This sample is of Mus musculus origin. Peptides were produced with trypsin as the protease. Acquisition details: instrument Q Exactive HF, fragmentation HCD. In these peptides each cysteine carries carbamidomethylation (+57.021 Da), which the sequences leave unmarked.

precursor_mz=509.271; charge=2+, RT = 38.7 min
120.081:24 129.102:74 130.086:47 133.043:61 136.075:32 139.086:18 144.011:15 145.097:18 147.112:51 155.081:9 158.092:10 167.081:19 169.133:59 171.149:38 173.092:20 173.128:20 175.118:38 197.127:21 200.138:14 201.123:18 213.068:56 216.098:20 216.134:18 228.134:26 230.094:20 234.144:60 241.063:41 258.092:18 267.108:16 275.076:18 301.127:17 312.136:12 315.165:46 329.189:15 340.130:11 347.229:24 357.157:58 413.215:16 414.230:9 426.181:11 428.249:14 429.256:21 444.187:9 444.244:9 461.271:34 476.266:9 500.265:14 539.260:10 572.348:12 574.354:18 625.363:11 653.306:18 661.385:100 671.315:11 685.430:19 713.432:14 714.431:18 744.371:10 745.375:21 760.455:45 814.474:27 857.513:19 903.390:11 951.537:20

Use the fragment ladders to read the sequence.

The precursor appears at m/z 509.271 with charge 2+; its neutral mass is 1016.527 Da.

y ions: C-terminus first, starting mass water plus a proton (19.018):
y1 147.112: +128.094 = K
y2 234.144: +87.032 = S
y3 347.229: +113.085 = L/I
y4 461.271: +114.042 = N
y5 574.354: +113.083 = L/I
y6 661.385: +87.031 = S
y7 760.455: +99.070 = V
y8 857.513: +97.058 = P
Last y -> MH+ (whole peptide): 160.02 = C(+57.02)

Here is the b series, read from the N-terminus and starting from a proton (1.007):
b2 258.092: +257.085 = a mass that would fit C(+57.02) + P, or E + Q
b3 357.157: +99.065 = V
b4 444.187: +87.030 = S
b6 671.315: +227.128 = a mass that would fit A + R, or L/I + N, or Q + V
Gap from the last b ion to MH+ - H2O: 328.21 = a gap that this step does not resolve

The assignment is CPVSINLSK, and calculation gives its mass as 1016.532 Da. Caveat: nothing in these steps tells L from I.

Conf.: 0.99
What each peak is:
129.102 → y_1-H2O
130.086 → y_1-NH3
133.043 → a_1
147.112 → y_1
169.133 → internal PV-CO
173.128 → internal SI-CO
197.127 → internal PV
200.138 → internal IN-CO
201.123 → internal SI
216.134 → y_2-H2O
228.134 → internal IN
230.094 → a_2
234.144 → y_2
258.092 → b_2
315.165 → internal SIN
347.229 → y_3
357.157 → b_3
426.181 → b_4-H2O
428.249 → internal SINL
429.256 → y_8++
444.187 → b_4
444.244 → y_4-NH3
461.271 → y_4
500.265 → precursor-H2O++
539.260 → b_5-H2O
574.354 → y_5
653.306 → b_6-H2O
661.385 → y_6
671.315 → b_6
760.455 → y_7
857.513 → y_8
Probably mixed in: VVSQYHELVVQAR [z=3] - y_1 175.118, b_4 414.230, y_5 572.348, y_6 685.430, y_7 814.474, y_8 951.537